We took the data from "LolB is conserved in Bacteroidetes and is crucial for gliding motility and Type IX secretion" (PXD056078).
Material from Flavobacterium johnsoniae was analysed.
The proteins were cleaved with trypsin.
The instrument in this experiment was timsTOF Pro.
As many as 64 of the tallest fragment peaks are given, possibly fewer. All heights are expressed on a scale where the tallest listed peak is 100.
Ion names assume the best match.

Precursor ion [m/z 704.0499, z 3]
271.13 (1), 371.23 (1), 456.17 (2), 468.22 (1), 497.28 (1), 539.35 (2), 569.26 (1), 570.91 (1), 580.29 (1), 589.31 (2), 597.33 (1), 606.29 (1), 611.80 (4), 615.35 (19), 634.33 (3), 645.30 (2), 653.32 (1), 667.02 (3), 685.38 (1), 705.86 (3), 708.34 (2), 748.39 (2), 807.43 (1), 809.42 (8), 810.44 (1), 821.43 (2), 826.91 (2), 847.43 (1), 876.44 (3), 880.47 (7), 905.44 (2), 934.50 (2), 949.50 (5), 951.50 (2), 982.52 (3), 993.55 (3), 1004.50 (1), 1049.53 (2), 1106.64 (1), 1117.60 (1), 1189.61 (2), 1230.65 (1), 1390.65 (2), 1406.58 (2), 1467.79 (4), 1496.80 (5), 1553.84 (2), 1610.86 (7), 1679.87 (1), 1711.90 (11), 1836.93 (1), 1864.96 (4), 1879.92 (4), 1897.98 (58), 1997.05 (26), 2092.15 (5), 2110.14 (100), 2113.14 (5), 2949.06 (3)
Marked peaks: 615.35 is y6 | 809.42 is y7 +H[+57.0215] | 880.47 is y8 +A | 993.55 is y9 +I | 497.28 is y9++ | 1106.64 is y10 +I | 1496.80 is y13 +KDF | 1553.84 is y14 +G | 1610.86 is y15 +G | 1711.90 is y16 +T | 1897.98 is y18 +GE | 949.50 is y18++ | 1997.05 is y19 +V | 1004.50 is b10 | 1117.60 is b11 +I | 748.39 is b14++ +IAH[+57.0215] | 1679.87 is b16 +PS | 1864.96 is b18 +AN | 982.52 is b19++ +V | 597.33 is y6-H2O | 2110.14 is precursor
ID: IVGETGGKDFIIAH[+57.0215]PSANVK 0.90
Modified residues: carbamidomethylation on H14; Formula: C94H152N26O29; Measured neutral mass: 2109.128 Da